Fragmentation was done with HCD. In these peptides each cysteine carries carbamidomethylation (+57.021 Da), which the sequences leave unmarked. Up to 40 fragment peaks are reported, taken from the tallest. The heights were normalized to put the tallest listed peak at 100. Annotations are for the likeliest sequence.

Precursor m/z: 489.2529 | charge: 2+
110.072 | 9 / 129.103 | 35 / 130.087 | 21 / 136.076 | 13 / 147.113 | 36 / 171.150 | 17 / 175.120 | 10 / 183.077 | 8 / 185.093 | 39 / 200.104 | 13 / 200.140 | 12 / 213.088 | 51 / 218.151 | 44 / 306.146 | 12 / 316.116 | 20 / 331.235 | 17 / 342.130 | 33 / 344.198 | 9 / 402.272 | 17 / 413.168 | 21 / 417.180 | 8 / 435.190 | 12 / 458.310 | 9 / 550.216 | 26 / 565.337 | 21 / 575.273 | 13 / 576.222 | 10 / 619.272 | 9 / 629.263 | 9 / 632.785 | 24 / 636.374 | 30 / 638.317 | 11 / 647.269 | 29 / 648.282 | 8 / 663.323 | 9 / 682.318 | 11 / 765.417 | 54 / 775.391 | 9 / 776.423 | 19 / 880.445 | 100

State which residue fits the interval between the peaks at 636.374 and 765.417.
Between the peaks lies a gap of 129.043, matching glutamate (E), for which the residue mass is 129.043.

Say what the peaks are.
y1 (147.11), y2 (218.15), y3 (331.24), y4 (402.27), y5 (565.34), y6 (636.37), y7 (765.42), y8 (880.45), b2 (213.09), b3 (342.13), b4 (413.17), b6 (647.27), y1-H2O (129.10), y1-NH3 (130.09), y2-H2O (200.14), b6-H2O (629.26), a2 (185.09), a6 (619.27), internal AYA (306.15), internal DEA (316.12), internal EAYA (435.19), Y immonium (136.08)

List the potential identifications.
PDEAYAIAK, confident

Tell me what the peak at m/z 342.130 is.
That's b3 at m/z 342.130, in other words the first 3 residues (PDE), charge 1+.

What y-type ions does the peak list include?
y1, y2, y3, y4, y5, y6, y7 and y8.

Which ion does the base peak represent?
Ion: y8. m/z: 880.445. Corresponds to the last 8 residues (DEAYAIAK), charge 1+.